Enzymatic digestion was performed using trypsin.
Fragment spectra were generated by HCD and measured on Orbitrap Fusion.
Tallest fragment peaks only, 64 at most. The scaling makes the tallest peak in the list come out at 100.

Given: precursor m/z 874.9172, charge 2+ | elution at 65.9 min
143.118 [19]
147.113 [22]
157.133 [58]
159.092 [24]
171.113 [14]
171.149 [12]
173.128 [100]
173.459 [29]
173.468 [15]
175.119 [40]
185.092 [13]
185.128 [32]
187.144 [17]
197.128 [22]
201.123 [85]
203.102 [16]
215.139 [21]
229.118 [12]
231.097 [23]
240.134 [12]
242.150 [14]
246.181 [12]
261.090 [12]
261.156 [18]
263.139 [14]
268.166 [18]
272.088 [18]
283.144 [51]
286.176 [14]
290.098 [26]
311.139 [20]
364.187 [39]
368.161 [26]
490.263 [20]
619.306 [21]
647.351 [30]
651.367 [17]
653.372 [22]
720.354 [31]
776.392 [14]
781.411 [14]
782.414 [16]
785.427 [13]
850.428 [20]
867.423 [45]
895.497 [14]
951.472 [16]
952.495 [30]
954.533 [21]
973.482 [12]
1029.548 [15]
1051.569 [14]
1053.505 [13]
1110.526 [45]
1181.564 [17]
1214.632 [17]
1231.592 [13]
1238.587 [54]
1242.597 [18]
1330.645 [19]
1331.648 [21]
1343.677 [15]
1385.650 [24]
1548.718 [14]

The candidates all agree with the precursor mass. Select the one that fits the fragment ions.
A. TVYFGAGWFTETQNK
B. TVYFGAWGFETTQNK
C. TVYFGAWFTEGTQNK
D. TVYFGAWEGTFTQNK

A, which is TVYFGAGWFTETQNK. Count the b and y ions that match: 14 for A, 12 for B, 10 for C and 10 for D.

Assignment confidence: 0.99
Ion assignments: 147.113 y1 | 159.092 imm W | 173.128 a2 | 201.123 b2 | 261.156 y2 | 364.187 b3 | 368.161 internal YFG | 490.263 y4 | 619.306 y5 | 720.354 y6 | 867.423 y7 | 1053.505 y8 | 1110.526 y9 | 1181.564 y10 | 1238.587 y11 | 1385.650 y12 | 1548.718 y13